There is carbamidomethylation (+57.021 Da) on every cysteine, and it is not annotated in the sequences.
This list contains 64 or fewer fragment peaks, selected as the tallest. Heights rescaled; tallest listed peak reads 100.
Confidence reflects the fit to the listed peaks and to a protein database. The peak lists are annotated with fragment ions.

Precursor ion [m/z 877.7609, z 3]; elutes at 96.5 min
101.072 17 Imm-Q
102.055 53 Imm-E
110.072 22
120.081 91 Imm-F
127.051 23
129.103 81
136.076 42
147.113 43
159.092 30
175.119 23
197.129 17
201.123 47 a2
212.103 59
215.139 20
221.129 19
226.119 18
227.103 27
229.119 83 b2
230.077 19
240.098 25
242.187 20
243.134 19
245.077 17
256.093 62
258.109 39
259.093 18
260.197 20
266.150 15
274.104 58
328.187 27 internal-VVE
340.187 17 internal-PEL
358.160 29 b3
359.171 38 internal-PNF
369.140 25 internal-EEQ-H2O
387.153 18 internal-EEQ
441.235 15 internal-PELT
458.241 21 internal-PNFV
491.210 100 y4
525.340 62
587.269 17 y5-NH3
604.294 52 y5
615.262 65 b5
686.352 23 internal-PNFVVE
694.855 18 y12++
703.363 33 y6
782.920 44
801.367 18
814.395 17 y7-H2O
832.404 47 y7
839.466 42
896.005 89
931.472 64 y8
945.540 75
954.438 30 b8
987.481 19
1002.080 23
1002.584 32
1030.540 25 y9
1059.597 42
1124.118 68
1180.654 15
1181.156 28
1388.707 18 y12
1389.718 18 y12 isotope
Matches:
#1 VEEQEPELTSTPNFVVEVIKNDD [99%]
Modified residues: none
Chemical formula: C114H179N27O44
Mass error: +0.4 ppm
Share of listed intensity explained: 44%
Bond coverage: 11 of 22
Protein match: Complement component 1 Q subcomponent-binding protein, mitochondrial (C1QBP, Q07021)
Location: 155-177
Neutral mass: 2630.261 Da

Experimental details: The analysed material came from Homo sapiens. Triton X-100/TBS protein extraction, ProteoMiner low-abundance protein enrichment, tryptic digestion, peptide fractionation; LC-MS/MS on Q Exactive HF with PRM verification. Recorded for this sample: material: bladder tissue; method: LC-MS/MS, Q Exactive HF. Fragmentation method: HCD.